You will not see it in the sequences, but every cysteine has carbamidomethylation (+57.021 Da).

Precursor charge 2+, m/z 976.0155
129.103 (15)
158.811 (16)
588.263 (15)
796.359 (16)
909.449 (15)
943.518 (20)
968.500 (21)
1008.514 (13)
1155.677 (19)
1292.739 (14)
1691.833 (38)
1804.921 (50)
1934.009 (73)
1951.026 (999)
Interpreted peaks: y8 = 943.518, y10 = 1155.677, y11 = 1292.739, b5 = 588.263, b7 = 796.359, b8 = 909.449, b9 = 1008.514, b15 = 1691.833, b16 = 1804.921, y1-H2O = 129.103, prec = 1951.026
Candidate sequences:
1) TKENDAHLVEVNLNNIK (90%)
Elemental formula: C83H139N25O29
Theoretical neutral mass: 1950.0171 Da
Intensity explained: 92%
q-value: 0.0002
Protein match: Tropomodulin-3 (TMOD3, Q9NYL9)
Location: 193-209
Measured neutral mass: 1950.016 Da

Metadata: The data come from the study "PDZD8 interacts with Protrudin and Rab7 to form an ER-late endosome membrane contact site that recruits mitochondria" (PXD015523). Sample species: Homo sapiens. Sample details: strain: HCT116; material: cells; treatment: DSP crosslinking; extract: immunoprecipitation, on-bead tryptic digest. Peptides were produced with trypsin as the protease. What were the spectra measured on? Q Exactive Plus. The peak lists were processed by MaxQuant, which moves fragments of known charge to their 1+ m/z.